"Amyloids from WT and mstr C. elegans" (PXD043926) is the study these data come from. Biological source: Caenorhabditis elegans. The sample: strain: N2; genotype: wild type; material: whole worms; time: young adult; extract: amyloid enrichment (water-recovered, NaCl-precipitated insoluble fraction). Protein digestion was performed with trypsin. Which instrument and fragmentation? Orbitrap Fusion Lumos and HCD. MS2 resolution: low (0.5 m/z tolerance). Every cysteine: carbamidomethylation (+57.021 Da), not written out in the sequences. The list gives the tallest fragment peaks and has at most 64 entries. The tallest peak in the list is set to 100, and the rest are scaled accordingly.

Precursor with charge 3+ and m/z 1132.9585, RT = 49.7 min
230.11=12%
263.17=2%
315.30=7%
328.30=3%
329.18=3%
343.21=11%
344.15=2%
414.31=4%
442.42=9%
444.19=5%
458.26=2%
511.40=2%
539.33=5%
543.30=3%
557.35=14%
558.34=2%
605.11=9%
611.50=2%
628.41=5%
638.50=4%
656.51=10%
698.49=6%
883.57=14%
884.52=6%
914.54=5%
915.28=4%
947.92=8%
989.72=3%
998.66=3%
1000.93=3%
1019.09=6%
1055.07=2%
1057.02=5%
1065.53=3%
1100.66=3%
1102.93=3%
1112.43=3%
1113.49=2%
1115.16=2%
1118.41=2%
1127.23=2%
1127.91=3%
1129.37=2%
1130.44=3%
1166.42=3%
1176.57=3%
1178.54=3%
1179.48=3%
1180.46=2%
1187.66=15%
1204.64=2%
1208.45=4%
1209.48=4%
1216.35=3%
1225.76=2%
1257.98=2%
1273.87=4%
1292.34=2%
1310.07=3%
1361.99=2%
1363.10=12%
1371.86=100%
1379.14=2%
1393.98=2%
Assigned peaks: 698.49 -> y7+, 883.57 -> y9+, 998.66 -> y10+, 605.11 -> y12++, 1187.66 -> y24++, 230.11 -> b3+, 343.21 -> b4+, 557.35 -> b6+, 656.51 -> b7+, 1257.98 -> b26++, 539.33 -> b6-H2O+, 638.50 -> b7-H2O+, 442.42 -> b5+ or y9++, 558.34 -> b6+ M+1, 884.52 -> y9+ M+1
Interpretation: TGAIVDVPVGDGLLGRVVDALGNPIDGKGPIANAR 90%
Modifications: none
Theoretical neutral mass: 3395.8525 Da
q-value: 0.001
Protein: ATP synthase subunit alpha, mitochondrial (atp-1, Q9XXK1)
Measured neutral mass: 3395.854 Da
Order not fixed by the main ion series: T1-A3, V5-D6, P8-D11, G12-N23, P24-I25, G27-K28, G29-R35